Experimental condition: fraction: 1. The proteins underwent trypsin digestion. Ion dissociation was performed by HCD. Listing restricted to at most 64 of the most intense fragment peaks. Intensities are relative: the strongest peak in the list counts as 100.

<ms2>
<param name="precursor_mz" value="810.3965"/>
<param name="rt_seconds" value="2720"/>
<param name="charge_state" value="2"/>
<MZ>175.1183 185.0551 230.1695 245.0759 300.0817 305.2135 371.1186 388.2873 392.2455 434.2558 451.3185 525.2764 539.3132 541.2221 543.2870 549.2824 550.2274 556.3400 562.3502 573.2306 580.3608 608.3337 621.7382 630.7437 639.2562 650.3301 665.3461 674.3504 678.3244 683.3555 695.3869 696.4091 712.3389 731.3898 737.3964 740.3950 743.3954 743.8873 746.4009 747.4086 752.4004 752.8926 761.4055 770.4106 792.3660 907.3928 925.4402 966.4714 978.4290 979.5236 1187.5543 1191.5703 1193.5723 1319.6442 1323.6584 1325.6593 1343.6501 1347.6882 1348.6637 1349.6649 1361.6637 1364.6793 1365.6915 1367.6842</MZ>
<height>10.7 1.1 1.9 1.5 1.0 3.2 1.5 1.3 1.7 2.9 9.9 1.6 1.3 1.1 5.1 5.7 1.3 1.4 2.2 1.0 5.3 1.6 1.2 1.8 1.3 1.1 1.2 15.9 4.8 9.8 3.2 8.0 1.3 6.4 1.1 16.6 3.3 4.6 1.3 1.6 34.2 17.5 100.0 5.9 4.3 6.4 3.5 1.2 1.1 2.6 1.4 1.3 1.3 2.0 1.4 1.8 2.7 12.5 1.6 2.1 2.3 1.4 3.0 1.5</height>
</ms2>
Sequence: [TMTpro]-SFS[Phospho]SQRPGVDR
Probability: 0.30
Lower-ranked matches: [TMTpro]-SFSS[Phospho]QRPGVDR - 0.15
Observed mass: 1618.778 Da
Assignments, assuming the first:
761.4055 → precursor-H3PO4^2
674.3504 → b10-H3PO4^2
1347.6882 → b10-H3PO4
175.1183 → y1
543.2870 → y5
678.3244 → a3
305.2135 → cleaved tag
979.5236 → b6-H3PO4
392.2455 → b1
525.2764 → y5-H2O
608.3337 → b3-H3PO4
539.3132 → b2